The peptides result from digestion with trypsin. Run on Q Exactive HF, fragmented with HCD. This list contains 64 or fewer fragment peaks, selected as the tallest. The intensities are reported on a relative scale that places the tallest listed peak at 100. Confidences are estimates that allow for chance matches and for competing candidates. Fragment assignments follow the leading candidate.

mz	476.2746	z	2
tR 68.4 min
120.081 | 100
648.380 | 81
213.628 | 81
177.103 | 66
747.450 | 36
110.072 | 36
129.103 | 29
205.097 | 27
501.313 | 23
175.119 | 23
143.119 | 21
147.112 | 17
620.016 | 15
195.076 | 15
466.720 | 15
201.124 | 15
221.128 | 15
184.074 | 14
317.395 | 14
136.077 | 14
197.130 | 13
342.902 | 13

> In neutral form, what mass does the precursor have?
From (m/z − 1.00728) × 2 we get 950.535 Da.

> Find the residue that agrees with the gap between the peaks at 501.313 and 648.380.
The difference is 147.067, which corresponds to phenylalanine (F), residue mass 147.068.

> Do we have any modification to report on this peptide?
The answer is no.

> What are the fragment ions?
175.119: y1
501.313: y4
648.380: y5
747.450: y6
205.097: b2
177.103: a2
120.081: imm F

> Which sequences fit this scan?
GFVFNLVR (confidence 98%)

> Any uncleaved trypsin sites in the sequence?
No site was missed.

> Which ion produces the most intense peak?
m/z 120.081: imm F, the immonium ion of phenylalanine.